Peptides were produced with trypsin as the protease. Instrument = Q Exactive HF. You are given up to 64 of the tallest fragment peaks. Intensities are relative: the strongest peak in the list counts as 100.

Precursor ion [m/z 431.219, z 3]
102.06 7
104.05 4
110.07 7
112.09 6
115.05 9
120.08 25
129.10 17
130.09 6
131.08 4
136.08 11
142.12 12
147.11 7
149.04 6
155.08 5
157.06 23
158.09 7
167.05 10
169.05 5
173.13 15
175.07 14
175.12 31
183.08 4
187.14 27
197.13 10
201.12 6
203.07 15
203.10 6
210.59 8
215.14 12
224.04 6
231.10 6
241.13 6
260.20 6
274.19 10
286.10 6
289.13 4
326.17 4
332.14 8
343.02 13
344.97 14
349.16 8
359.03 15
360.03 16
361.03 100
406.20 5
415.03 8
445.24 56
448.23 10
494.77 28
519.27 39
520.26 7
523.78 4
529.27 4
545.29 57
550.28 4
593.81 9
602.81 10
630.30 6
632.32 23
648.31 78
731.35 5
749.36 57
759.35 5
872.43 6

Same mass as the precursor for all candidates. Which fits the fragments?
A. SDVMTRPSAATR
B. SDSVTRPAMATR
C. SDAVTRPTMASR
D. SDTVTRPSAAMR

SDTVTRPSAAMR (D). b and y ions matched to peaks: 4 for A, 4 for B, 4 for C and 8 for D.

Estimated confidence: 0.99
Ion assignments:
| m/z | ion |
|---|---|
| 545.29 | y10 2+ |
| 445.24 | y8 2+ |
| 175.12 | y1 |
| 494.77 | y9 2+ |
| 632.32 | y6 |
| 203.07 | b2 |
| 175.07 | a2 |
| 448.23 | y4 |
| 602.81 | y11 2+ |
| 593.81 | y11-H2O 2+ |
| 158.09 | y1-NH3 |
| 286.10 | b3-H2O |
| 112.09 | Imm-R-NH3 |
| 872.43 | y8-NH3 |
| 104.05 | Imm-M |
| 289.13 | y2-NH3 |